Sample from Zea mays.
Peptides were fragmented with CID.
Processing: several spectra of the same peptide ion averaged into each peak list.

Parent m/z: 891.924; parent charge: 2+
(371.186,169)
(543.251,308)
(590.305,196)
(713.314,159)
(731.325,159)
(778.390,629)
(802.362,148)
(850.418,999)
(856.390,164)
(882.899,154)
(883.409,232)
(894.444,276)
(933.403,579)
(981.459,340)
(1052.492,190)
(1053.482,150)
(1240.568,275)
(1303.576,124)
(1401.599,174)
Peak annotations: 590.305 is y6 | 850.418 is y8 +PY | 981.459 is y9 +M | 1052.492 is y10 +A | 1240.568 is y12 +ST | 856.390 is y16 2+ | 543.251 is b5 | 731.325 is b7 +ST | 802.362 is b8 +A | 933.403 is b9 +M | 713.314 is b7-H2O | 882.899 is parent-H2O 2+ | 883.409 is parent-H2O 2+ isotope | 1053.482 is y10 isotope
Top hit: APTIC(cam)STAMPYTGGDIK
Match confidence: 90%
Modified residues: carbamidomethylation on C5
Elemental formula: C76H123N19O26S2
Theoretical neutral mass: 1781.8328 Da